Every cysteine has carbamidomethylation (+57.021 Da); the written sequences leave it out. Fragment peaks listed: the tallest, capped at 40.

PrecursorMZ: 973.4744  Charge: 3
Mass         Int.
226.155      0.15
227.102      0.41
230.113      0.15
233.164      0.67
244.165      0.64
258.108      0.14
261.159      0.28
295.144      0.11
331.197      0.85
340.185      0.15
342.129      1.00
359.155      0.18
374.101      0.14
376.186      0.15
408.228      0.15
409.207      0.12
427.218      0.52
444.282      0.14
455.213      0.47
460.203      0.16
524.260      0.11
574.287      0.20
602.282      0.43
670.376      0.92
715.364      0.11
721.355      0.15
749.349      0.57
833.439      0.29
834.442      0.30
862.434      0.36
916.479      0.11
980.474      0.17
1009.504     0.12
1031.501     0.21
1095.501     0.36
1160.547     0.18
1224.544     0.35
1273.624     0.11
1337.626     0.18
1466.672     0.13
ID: FLPEDIFFITTQELEDM[Oxidation]YPELSPK (99%)
Mods: oxidation on M17 | Chemical formula: C136H200N26O43S | Share of listed intensity explained: 96% | Protein: Aspartate--ammonia ligase (asnA, A3DBI1) | Protein positions: 175-198 | Organism: Acetivibrio thermocellus
Annotation:
- 226.155: y2-H2O
- 227.102: int PE
- 230.113: int TQ
- 233.164: a2
- 244.165: y2
- 258.108: int QE
- 261.159: b2
- 295.144: int FF
- 331.197: y3
- 340.185: int LPE
- 342.129: int PED
- 359.155: int TQE
- 376.186: int DIF
- 408.228: int IFF
- 427.218: int PELS
- 444.282: y4
- 455.213: int LPED
- 460.203: int TTQE
- 574.287: a5
- 602.282: b5
- 670.376: y6
- 715.364: b6
- 749.349: int PEDIFF
- 833.439: y7
- 834.442: a7
- 862.434: b7
- 916.479: y8-CH4SO
- 980.474: y8
- 1009.504: b8
- 1031.501: y9-CH4SO
- 1095.501: y9
- 1160.547: y10-CH4SO
- 1224.544: y10
- 1273.624: y11-CH4SO
- 1337.626: y11
- 1466.672: y12

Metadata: The peptides come from proteins digested with trypsin. The instrument was Q Exactive, and the fragmentation method was HCD.